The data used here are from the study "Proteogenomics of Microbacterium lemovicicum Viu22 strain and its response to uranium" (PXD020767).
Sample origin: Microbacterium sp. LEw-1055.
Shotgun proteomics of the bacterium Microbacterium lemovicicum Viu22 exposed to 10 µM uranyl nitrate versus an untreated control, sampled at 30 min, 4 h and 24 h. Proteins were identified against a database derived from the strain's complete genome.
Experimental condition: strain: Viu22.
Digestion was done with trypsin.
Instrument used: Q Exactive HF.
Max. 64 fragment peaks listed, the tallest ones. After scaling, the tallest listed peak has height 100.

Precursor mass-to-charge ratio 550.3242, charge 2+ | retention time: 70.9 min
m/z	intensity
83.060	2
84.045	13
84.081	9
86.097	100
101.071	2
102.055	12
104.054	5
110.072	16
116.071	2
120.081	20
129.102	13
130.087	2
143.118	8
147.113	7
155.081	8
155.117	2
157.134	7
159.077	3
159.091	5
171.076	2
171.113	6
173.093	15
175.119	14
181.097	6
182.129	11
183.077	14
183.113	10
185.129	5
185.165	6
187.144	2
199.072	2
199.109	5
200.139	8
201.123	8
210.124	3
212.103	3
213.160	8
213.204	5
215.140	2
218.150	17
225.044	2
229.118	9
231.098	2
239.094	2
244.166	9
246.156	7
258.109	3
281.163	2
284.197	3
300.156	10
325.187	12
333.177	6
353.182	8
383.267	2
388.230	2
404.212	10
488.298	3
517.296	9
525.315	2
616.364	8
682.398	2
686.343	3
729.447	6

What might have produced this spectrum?
- EAGLLVIADAK	high, 99%

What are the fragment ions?
84.045: immonium E-H2O, 84.081: immonium K-NH3, 86.097: immonium L/I, 102.055: a1, 129.102: y1-H2O, 130.087: y1-NH3, 143.118: internal-GL-CO, 147.113: y1, 157.134: internal-IA-CO, 171.113: internal-GL, 173.093: a2, 183.077: b2-H2O, 185.129: internal-IA, 185.165: internal-LV-CO, 200.139: y2-H2O, 201.123: y2-NH3, 213.160: internal-LV, 218.150: y2, 258.109: b3, 284.197: internal-GLL, 300.156: internal-IAD, 333.177: y3, 353.182: b4-H2O, 383.267: internal-GLLV, 404.212: y4, 517.296: y5, 616.364: y6, 729.447: y7

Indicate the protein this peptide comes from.
Orotidine 5'-phosphate decarboxylase (pyrF, A0A147F1M3, Microbacterium testaceum), residues 87 to 97.

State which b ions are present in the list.
b3.

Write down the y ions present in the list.
y1, y2, y3, y4, y5, y6 and y7.

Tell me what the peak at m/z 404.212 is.
The signal at m/z 404.212 is annotated y4: the last 4 residues (ADAK), charge 1+.